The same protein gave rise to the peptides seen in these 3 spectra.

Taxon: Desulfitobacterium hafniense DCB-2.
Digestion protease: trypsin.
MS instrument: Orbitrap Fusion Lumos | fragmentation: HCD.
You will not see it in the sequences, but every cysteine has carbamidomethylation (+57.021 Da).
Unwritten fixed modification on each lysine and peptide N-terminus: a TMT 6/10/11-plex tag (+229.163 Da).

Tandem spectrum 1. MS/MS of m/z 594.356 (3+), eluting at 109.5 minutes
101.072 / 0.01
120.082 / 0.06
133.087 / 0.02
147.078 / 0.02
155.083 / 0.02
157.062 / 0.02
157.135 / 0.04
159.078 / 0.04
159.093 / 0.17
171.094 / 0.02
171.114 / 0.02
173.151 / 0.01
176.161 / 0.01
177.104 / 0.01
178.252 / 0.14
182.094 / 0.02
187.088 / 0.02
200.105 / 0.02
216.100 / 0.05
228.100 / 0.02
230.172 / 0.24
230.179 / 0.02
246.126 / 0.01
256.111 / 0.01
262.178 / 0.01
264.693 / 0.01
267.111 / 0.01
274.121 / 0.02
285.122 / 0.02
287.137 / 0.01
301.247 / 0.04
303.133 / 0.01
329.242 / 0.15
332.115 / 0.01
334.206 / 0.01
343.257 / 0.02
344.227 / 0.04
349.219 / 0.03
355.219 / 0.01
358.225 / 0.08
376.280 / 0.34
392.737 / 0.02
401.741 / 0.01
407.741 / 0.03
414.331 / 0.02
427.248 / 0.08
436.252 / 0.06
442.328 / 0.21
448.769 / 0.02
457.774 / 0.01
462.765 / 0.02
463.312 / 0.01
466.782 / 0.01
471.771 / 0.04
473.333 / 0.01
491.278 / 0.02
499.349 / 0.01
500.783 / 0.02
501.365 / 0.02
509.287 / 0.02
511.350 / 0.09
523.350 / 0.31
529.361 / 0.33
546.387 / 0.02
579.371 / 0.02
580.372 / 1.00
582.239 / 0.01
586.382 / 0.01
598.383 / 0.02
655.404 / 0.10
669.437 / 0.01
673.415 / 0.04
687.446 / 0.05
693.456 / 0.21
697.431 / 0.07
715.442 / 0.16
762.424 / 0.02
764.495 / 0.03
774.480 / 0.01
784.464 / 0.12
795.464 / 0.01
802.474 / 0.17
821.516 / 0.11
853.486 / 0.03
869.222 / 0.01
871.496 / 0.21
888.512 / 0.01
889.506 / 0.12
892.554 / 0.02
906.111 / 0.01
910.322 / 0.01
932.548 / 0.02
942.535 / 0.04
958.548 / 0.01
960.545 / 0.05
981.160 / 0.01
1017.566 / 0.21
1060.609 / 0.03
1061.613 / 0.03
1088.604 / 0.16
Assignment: VISWSSAGALGFK
Reliability: confident
What each peak is:
376.280,y1
523.350,y2
262.178,y2++
580.372,y3
693.456,y4
764.495,y5
821.516,y6
892.554,y7
329.242,b1
442.328,b2
529.361,b3
715.442,b4
802.474,b5
889.506,b6
960.545,b7
1017.566,b8
1088.604,b9
511.350,b3-H2O
697.431,b4-H2O
784.464,b5-H2O
871.496,b6-H2O
942.535,b7-H2O
301.247,a1
414.331,a2
501.365,a3
687.446,a4
774.480,a5
932.548,a7
1060.609,a9
159.078,internal SA
171.114,internal LG
200.105,internal AGA
216.100,internal SAG
246.126,internal SW-CO
256.111,internal SW-H2O
274.121,internal SW
287.137,internal SAGA
303.133,internal SSAG
120.082,imm(F)
159.093,imm(W)
230.172,tag ion
1061.613,a9 13C

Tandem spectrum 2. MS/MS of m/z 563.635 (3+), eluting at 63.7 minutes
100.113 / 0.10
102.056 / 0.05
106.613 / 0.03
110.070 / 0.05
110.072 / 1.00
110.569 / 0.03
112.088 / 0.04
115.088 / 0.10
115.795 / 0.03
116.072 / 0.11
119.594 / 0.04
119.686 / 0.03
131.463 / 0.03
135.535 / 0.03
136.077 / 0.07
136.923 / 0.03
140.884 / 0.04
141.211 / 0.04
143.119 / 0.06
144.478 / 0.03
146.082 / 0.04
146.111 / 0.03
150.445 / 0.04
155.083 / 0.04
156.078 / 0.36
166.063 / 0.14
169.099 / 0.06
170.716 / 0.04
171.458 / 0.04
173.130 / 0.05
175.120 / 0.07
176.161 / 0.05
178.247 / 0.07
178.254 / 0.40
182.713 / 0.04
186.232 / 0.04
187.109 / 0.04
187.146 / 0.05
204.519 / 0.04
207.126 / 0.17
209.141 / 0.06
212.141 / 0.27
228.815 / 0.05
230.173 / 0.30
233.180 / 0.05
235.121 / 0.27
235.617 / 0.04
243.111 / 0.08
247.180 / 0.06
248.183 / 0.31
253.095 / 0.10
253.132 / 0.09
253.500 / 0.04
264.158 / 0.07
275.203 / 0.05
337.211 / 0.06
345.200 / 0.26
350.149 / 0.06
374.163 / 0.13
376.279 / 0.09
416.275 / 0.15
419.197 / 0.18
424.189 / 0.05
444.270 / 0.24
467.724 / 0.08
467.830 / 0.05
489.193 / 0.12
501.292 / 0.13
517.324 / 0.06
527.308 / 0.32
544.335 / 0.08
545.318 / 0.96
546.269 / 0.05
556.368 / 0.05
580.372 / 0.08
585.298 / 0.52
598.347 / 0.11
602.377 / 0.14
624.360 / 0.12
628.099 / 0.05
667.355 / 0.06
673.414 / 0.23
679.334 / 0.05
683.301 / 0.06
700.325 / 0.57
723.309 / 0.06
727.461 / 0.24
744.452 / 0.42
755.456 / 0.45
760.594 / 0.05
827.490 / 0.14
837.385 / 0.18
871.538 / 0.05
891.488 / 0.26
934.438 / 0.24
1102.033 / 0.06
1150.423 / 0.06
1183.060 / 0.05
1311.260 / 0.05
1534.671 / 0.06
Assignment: DVTPIPHNGCRPP
Reliability: confident
What each peak is:
116.072,y1
700.325,y6
837.385,y7
419.197,y7++
934.438,y8
467.724,y8++
345.200,b1
444.270,b2
545.318,b3
755.456,b5
683.301,y6-NH3
527.308,b3-H2O
624.360,b4-H2O
416.275,a2
517.324,a3
727.461,a5
374.163,internal GCR
110.072,imm(H)
112.088,imm(R-NH3)
230.173,tag ion

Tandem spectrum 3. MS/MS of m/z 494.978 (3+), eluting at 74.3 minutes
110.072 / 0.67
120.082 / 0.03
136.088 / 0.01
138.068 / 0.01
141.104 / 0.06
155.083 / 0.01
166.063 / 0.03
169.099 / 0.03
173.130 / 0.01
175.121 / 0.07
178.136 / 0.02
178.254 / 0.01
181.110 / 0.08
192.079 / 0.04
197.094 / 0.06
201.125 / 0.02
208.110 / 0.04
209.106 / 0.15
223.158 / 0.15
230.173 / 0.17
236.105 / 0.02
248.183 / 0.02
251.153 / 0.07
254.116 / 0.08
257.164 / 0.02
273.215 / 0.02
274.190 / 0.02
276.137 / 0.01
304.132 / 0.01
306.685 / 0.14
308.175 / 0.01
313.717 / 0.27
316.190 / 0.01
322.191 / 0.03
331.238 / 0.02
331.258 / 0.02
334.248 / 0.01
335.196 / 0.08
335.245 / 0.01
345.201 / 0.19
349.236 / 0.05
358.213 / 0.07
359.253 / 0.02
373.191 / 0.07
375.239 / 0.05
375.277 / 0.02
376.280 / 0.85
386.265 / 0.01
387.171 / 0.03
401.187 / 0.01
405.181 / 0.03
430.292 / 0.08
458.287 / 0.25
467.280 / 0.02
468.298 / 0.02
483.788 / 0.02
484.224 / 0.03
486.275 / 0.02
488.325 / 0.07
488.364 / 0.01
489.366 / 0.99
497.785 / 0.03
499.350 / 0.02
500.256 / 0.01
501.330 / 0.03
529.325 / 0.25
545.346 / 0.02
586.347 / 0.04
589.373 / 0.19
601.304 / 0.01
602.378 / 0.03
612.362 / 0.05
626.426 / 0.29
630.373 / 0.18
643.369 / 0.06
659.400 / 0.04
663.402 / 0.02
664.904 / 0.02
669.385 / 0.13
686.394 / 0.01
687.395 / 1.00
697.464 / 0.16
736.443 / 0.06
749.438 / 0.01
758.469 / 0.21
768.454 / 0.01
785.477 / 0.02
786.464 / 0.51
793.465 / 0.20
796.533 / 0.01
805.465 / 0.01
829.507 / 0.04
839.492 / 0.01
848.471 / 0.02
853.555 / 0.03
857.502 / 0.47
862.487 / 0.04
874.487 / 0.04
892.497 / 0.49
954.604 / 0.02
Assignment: N[+0.9840]IATGVAHIK
Reliability: confident
What each peak is:
376.280,y1
489.366,y2
626.426,y3
313.717,y3++
697.464,y4
349.236,y4++
796.533,y5
853.555,y6
954.604,y7
345.201,b1
458.287,b2
529.325,b3
630.373,b4
687.395,b5
786.464,b6
857.502,b7
497.785,b8++
359.253,y1-NH3
612.362,b4-H2O
669.385,b5-H2O
768.454,b6-H2O
839.492,b7-H2O
430.292,a2
501.330,a3
602.378,a4
659.400,a5
758.469,a6
829.507,a7
181.110,internal AH-CO
209.106,internal AH
223.158,internal HI-CO
251.153,internal HI
308.175,internal VAH
322.191,internal AHI
110.072,imm(H)
230.173,tag ion

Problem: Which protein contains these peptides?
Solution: Small ribosomal subunit protein uS11 (rpsK, B8G1Z2).

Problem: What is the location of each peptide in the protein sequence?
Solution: NIATGVAHIK (15-24), VISWSSAGALGFK (41-53), DVTPIPHNGCRPP (112-124).

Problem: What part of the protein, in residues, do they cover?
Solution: They cover 36 of 129 residues (28%).